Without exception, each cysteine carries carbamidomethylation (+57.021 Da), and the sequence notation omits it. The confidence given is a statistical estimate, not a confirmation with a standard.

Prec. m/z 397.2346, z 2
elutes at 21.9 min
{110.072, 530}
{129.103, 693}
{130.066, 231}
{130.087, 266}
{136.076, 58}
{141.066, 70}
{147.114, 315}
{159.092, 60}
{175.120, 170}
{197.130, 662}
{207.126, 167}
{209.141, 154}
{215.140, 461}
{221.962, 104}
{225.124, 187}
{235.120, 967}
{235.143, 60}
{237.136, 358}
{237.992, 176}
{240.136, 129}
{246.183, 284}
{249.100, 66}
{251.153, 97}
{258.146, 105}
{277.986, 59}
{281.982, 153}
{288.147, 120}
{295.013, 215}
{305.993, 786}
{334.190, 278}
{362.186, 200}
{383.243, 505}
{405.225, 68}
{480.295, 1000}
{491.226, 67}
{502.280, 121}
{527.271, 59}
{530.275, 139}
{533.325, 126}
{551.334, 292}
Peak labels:
110.072  imm H
129.103  y1-H2O
130.087  y1-NH3
147.114  y1
215.140  a2
225.124  b2-H2O
246.183  y2
334.190  int. PHV
383.243  y3
405.225  int. APHV
480.295  y4
530.275  b5-H2O
551.334  y5
Candidate peptides:
1) ELAPHVK (99%)
Matched intensity: 48%; Cleavages seen: 5 of 6; From protein: Spartin (SPART, Q8N0X7); Organism: Homo sapiens; Measured neutral mass: 792.455 Da; Stretches of unproven order: E1-L2

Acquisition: Species: Homo sapiens. Proteolysis: trypsin. Fragmented using HCD.